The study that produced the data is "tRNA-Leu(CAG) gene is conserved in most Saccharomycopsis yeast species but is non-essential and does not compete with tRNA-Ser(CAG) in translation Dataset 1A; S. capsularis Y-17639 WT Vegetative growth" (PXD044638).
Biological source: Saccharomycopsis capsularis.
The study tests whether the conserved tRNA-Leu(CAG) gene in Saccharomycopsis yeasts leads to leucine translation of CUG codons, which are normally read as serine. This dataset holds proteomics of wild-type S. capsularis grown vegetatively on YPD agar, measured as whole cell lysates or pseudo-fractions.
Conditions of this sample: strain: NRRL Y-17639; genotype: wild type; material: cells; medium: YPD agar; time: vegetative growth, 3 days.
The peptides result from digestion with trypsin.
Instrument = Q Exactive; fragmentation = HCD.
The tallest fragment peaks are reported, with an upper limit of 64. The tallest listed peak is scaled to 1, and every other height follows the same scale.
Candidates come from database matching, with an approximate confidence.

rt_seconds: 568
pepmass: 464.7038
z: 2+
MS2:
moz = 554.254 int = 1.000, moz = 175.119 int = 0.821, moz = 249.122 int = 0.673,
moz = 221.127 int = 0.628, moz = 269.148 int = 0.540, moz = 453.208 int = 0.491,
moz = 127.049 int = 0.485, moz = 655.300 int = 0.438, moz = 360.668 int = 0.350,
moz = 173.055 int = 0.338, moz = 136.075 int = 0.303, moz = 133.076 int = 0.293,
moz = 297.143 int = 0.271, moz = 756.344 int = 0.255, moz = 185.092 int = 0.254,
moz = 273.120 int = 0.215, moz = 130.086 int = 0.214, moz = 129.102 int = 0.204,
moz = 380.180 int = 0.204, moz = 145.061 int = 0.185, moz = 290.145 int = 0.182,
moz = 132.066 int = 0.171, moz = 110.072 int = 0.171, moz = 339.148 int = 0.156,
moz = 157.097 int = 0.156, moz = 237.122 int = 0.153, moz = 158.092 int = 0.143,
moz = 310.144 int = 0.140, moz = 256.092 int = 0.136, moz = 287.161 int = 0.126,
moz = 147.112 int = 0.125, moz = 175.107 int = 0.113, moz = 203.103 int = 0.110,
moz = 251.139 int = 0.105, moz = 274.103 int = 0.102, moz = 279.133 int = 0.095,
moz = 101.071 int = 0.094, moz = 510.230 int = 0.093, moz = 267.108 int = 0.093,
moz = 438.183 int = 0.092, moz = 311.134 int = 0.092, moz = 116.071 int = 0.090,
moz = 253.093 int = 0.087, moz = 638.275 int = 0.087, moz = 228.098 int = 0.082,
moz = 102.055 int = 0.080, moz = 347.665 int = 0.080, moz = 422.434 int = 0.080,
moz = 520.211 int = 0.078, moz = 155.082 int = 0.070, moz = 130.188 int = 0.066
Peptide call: GDTTTYDR
Certainty: 99%
Other candidates: none
Modified residues: none
Chemical formula: C37H57N11O17
Calculated mass: 927.3934 Da
Error: -0.4 ppm
Intensity explained: 45%
Backbone bonds with an ion: 6 of 7
Neutral mass: 927.393 Da
Ion assignments:
ion	m/z
imm Y	136.075
a2	145.061
y1-NH3	158.092
b2	173.055
TT-CO internal	175.107
y1	175.119
TT-H2O internal	185.092
TT internal	203.103
b3-H2O	256.092
y2-NH3	273.120
b3	274.103
y2	290.145
y3	453.208
y4	554.254
y5-NH3	638.275
y5	655.300
y6	756.344